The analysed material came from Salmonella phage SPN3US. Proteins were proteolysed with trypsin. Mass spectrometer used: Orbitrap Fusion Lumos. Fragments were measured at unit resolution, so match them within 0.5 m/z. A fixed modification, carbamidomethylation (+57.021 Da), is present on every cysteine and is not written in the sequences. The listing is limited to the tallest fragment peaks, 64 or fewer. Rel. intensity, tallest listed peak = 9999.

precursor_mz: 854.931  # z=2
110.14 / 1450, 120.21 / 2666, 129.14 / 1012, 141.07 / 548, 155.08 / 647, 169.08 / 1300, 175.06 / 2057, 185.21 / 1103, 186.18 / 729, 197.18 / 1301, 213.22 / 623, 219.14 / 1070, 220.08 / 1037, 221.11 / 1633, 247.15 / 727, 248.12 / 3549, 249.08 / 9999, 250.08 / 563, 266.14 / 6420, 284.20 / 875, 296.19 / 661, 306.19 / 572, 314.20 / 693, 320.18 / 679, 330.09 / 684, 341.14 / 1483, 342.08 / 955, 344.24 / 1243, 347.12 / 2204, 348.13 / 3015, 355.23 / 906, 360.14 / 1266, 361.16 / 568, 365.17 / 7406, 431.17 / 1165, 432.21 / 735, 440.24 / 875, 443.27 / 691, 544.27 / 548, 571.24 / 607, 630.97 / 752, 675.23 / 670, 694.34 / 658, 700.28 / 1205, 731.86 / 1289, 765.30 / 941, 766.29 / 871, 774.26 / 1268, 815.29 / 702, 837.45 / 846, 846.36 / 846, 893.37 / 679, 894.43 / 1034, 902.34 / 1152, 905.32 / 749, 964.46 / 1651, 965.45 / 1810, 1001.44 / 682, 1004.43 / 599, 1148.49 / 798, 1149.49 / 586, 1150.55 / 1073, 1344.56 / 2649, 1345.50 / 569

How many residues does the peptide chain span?
15 residues long.

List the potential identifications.
QHVPVFVSDEMVGHK [confident]

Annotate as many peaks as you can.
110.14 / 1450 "immonium H", 120.21 / 2666 "immonium F", 129.14 / 1012 "y1-H2O", 141.07 / 548 "none", 155.08 / 647 "none", 169.08 / 1300 "none", 175.06 / 2057 "none", 185.21 / 1103 "none", 186.18 / 729 "none", 197.18 / 1301 "none", 213.22 / 623 "none", 219.14 / 1070 "none", 220.08 / 1037 "none", 221.11 / 1633 "none", 247.15 / 727 "none", 248.12 / 3549 "b2-H2O", 249.08 / 9999 "b2-NH3", 250.08 / 563 "none", 266.14 / 6420 "b2 or y2-H2O", 284.20 / 875 "y2", 296.19 / 661 "none", 306.19 / 572 "none", 314.20 / 693 "none", 320.18 / 679 "none", 330.09 / 684 "none", 341.14 / 1483 "y3", 342.08 / 955 "none", 344.24 / 1243 "none", 347.12 / 2204 "b3-H2O", 348.13 / 3015 "b3-NH3", 355.23 / 906 "none", 360.14 / 1266 "none", 361.16 / 568 "none", 365.17 / 7406 "b3", 431.17 / 1165 "none", 432.21 / 735 "none", 440.24 / 875 "y4", 443.27 / 691 "none", 544.27 / 548 "b5-NH3", 571.24 / 607 "y5", 630.97 / 752 "none", 675.23 / 670 "none", 694.34 / 658 "none", 700.28 / 1205 "y6", 731.86 / 1289 "none", 765.30 / 941 "none", 766.29 / 871 "none", 774.26 / 1268 "none", 815.29 / 702 "y7", 837.45 / 846 "none", 846.36 / 846 "none", 893.37 / 679 "none", 894.43 / 1034 "b8", 902.34 / 1152 "y8", 905.32 / 749 "none", 964.46 / 1651 "none", 965.45 / 1810 "none", 1001.44 / 682 "y9", 1004.43 / 599 "none", 1148.49 / 798 "y10", 1149.49 / 586 "y10 iso1", 1150.55 / 1073 "none", 1344.56 / 2649 "y12", 1345.50 / 569 "y12 iso1"

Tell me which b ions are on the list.
b3 and b8.

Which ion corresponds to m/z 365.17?
Identity of m/z 365.17: b3 - the first 3 residues (QHV), charge 1+.

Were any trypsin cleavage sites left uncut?
None.

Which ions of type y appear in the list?
y2, y3, y4, y5, y6, y7, y8, y9, y10 and y12.